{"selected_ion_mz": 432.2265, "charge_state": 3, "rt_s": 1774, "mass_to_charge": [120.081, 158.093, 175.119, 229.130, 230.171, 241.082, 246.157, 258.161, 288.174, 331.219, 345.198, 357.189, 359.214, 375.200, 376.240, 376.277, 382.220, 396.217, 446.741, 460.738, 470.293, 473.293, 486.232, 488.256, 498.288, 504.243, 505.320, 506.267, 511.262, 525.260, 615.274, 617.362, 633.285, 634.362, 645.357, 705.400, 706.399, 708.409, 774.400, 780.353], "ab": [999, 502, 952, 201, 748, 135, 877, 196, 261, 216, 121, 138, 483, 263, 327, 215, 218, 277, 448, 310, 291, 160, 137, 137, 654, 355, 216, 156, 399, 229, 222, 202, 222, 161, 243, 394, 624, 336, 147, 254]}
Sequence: [TMT6plex]-ERFEEEAR
Chance of being right: 99%
PTMs: a TMT 6/10/11-plex tag on the N-terminus; Monoisotopic mass: 1293.6516 Da; Precursor error: +4.7 ppm; Cleavages seen: 7 of 7; Protein: Neurofilament medium polypeptide (Nefm, P08553); Neutral mass: 1293.658 Da; Order not fixed by the main ion series: none
Fragment assignments:
F immonium: 120.081
y_1: 175.119
y_2: 246.157
cleaved tag: 230.171
b_2-NH3: 498.288
y_1-NH3: 158.093
b_1: 359.214
y_4: 504.243
b_5++: 460.738
b_4++: 396.217
y_3: 375.200
y_6: 780.353
b_3-NH3: 645.357
b_6++: 525.260
y_5: 633.285
y_5-H2O: 615.274
a_1: 331.219
y_2-NH3: 229.130
b_2++: 258.161
b_4-NH3: 774.400
y_3-H2O: 357.189
y_4-H2O: 486.232

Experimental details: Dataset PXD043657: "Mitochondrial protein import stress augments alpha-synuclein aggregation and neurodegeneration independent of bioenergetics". The analysed material came from Mus musculus. Conditions of this sample: material: spinal cord, Triton X-100 insoluble fraction; extract: 0.5% Triton X-100 insoluble fraction. The peptides result from digestion with trypsin. Tandem mass spectra were obtained on Orbitrap Fusion Lumos.